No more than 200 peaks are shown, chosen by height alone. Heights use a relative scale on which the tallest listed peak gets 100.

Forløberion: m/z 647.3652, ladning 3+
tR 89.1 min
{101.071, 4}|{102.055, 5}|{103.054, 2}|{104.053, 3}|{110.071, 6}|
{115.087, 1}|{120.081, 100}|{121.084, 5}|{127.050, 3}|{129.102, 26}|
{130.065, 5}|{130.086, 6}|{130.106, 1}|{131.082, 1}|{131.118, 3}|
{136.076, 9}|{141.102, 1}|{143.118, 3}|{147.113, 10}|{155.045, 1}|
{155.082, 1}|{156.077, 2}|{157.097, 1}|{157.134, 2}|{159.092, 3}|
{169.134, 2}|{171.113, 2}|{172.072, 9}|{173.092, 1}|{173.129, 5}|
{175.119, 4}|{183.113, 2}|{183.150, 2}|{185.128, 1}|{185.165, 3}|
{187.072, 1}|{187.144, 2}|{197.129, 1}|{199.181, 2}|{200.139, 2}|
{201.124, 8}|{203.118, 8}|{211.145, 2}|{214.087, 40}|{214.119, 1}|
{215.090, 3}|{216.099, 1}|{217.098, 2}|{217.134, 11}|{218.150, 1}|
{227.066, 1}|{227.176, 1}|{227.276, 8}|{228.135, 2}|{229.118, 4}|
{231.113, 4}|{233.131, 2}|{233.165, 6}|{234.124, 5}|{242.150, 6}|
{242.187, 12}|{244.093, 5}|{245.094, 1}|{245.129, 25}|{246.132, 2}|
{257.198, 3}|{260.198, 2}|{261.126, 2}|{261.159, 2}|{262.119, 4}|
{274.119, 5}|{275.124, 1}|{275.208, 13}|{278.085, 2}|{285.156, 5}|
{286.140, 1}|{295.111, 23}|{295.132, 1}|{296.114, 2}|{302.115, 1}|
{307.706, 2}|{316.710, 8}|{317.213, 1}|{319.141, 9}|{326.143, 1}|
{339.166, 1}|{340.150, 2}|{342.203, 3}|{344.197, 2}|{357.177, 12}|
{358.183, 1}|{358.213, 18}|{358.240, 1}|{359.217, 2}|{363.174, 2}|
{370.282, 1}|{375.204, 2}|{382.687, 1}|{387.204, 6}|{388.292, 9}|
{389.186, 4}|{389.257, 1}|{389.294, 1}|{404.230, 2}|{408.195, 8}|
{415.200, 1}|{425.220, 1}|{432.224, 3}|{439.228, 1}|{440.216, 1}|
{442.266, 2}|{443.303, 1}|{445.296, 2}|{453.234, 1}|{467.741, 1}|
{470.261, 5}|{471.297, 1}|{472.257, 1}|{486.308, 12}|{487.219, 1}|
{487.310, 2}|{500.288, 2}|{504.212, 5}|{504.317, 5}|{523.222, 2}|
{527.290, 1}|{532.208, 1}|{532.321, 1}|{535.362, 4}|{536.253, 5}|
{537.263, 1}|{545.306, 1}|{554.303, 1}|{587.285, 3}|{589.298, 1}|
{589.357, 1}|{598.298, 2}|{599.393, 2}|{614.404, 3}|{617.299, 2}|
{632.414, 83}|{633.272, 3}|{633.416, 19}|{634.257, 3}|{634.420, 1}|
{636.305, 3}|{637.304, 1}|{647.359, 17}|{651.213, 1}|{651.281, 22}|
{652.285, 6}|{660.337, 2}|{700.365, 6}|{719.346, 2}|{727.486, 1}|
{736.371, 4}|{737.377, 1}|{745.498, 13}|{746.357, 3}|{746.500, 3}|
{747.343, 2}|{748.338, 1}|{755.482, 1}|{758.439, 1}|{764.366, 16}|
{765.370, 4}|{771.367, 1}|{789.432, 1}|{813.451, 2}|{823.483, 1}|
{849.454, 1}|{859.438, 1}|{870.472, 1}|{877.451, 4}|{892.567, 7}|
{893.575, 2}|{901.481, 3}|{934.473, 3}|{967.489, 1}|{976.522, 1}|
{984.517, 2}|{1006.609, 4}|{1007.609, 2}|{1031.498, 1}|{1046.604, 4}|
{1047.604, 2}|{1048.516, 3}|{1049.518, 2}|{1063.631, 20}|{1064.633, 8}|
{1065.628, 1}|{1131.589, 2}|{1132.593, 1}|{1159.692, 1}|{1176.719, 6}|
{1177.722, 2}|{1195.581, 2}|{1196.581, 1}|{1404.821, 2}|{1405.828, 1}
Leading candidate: FM[Oxidation]LQDLLGNFIPFLKK, probability 99%
PTMs: oxidation on M2
Molecular formula: C94H146N20O22S
Theoretical neutral mass: 1939.0641 Da
Precursor mass error: +5.0 ppm
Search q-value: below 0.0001
Ion assignments: 101.071 (immonium Q), 104.053 (immonium M), 120.081 (immonium F), 121.084 (immonium F M+1), 129.102 (y1-H2O+), 130.086 (y1-NH3+), 130.106 (y1-H2O+ M+1), 143.118 (internal LG-CO), 147.113 (y1+), 171.113 (internal LG), 172.072 (internal GN), 183.150 (internal IP-CO), 199.181 (internal LL-CO), 201.124 (internal DL-CO), 211.145 (internal IP), 216.099 (internal QD-CO), 217.134 (internal PF-CO), 227.176 (internal LL), 229.118 (internal DL), 231.113 (b2-CH4SO+), 233.131 (internal M[Oxidation]L-CO), 233.165 (internal FI-CO), 234.124 (internal NF-CO), 242.150 (internal LQ), 242.187 (internal LK), 244.093 (internal QD), 245.094 (internal QD M+1), 245.129 (internal PF), 246.132 (internal PF M+1), 257.198 (y2-H2O+), 261.126 (internal M[Oxidation]L), 261.159 (internal FI), 262.119 (internal NF), 275.208 (y2+), 285.156 (internal LGN), 295.111 (b2+), 296.114 (b2+ M+1), 316.710 (y5++), 317.213 (y5++ M+1), 319.141 (internal GNF), 342.203 (internal DLL), 344.197 (b3-CH4SO+), 357.177 (internal LQD), 358.183 (internal LQD M+1), 358.213 (internal FIP), 359.217 (internal FIP M+1), 370.282 (y3-H2O+), 375.204 (internal NFI), 388.292 (y3+), 389.186 (internal M[Oxidation]LQ), 389.257 (internal FLK), 389.294 (y3+ M+1), 408.195 (b3+), 432.224 (internal LGNF), 470.261 (internal LQDL), 471.297 (internal IPFL), 472.257 (b4-CH4SO+), 486.308 (internal PFLK), 487.310 (internal PFLK M+1), 504.212 (internal M[Oxidation]LQD), 532.321 (y9++), 535.362 (y4+), 536.253 (b4+), 587.285 (b5-CH4SO+), 632.414 (y5+), 633.272 (b5-H2O+), 633.416 (y5+ M+1), 634.257 (b5-NH3+), 634.420 (y5+ M+2), 647.359 (precursor+++), 651.281 (b5+), 652.285 (b5+ M+1), 700.365 (b6-CH4SO+), 736.371 (a6+), 737.377 (a6+ M+1), 745.498 (y6+), 746.357 (b6-H2O+), 746.500 (y6+ M+1), 747.343 (b6-NH3+), 758.439 (y13-NH3++), 764.366 (b6+), 765.370 (b6+ M+1), 813.451 (b7-CH4SO+), 823.483 (y14++), 849.454 (a7+), 859.438 (b7-H2O+), 870.472 (b8-CH4SO+), 877.451 (b7+), 892.567 (y7+), 893.575 (y7+ M+1), 934.473 (b8+), 984.517 (b9-CH4SO+), 1006.609 (y8+), 1007.609 (y8+ M+1), 1046.604 (y9-NH3+), 1047.604 (y9-NH3+ M+1), 1048.516 (b9+), 1049.518 (b9+ M+1), 1063.631 (y9+), 1064.633 (y9+ M+1), 1065.628 (y9+ M+2), 1131.589 (b10-CH4SO+), 1132.593 (b10-CH4SO+ M+1), 1159.692 (y10-NH3+), 1176.719 (y10+), 1177.722 (y10+ M+1), 1195.581 (b10+), 1196.581 (b10+ M+1), 1404.821 (y12+), 1405.828 (y12+ M+1)

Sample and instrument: The peptides come from proteins digested with trypsin. Fragmentation: HCD.